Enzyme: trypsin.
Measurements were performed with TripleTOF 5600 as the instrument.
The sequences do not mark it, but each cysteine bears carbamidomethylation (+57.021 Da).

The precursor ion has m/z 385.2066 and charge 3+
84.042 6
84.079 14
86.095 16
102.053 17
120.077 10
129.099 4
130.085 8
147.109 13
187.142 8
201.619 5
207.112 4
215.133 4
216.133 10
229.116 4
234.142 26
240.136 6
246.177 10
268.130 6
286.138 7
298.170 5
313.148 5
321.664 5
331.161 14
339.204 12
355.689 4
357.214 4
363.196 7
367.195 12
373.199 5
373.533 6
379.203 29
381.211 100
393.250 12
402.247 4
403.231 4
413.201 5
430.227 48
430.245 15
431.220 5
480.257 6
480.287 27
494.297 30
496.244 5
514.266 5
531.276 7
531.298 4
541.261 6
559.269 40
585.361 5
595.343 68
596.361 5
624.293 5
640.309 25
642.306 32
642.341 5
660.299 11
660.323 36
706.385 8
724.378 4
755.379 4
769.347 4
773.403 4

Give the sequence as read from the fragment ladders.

The uncharged mass of the precursor at m/z 385.2066 (3+) is 1152.598 Da.

y ions: C-terminus first, starting mass water plus a proton (19.018):
y2 234.142: +215.124 = a gap (could be K + S, in either order)
y3 381.211: +147.069 = F
y4 494.297: +113.086 = L/I
y5 595.343: +101.046 = T
y6 724.378: +129.035 = E
Remaining mass between the last y ion and MH+: 429.23 = unidentified residues

The b ladder begins at 1.007 (a proton) and is read from the N-terminus:
b2 216.133: +215.126 = a gap (could be K + S, in either order)
b3 331.161: +115.028 = D
b4 430.227: +99.066 = V
b5 559.269: +129.042 = E
b6 660.323: +101.054 = T
b7 773.403: +113.080 = L/I
From the end of the b ladder to the whole peptide (MH+, less water): 362.19 = unidentified residues

Reading, N- to C-terminus: [215.126]DVETLF[215.124] (unresolved stretches are given as masses). Leu and Ile weigh the same, so both are written L.

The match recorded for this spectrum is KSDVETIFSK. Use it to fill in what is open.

KS weighs 215.127, for the gap of 215.126.
SK weighs 215.127, for the gap of 215.124.
The whole peptide comes to 1152.603 Da, against 1152.598 measured.

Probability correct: 99%
Assignments: 381.211 (y3), 595.343 (y5), 430.227 (b4), 559.269 (b5), 660.323 (b6), 642.306 (b6-18), 494.297 (y4), 379.203 (p-18^3), 234.142 (y2), 102.053 (immonium E), 86.095 (immonium L/I), 331.161 (b3), 216.133 (b2), 706.385 (y6-18), 130.085 (y1-17), 363.196 (y3-18), 531.276 (a5), 541.261 (b5-18), 313.148 (b3-18), 298.170 (y5^2), 321.664 (b6-18^2), 413.201 (b4-17), 229.116 (internal VE), 773.403 (b7), 724.378 (y6), 403.231 (y7-18^2), 755.379 (b7-18)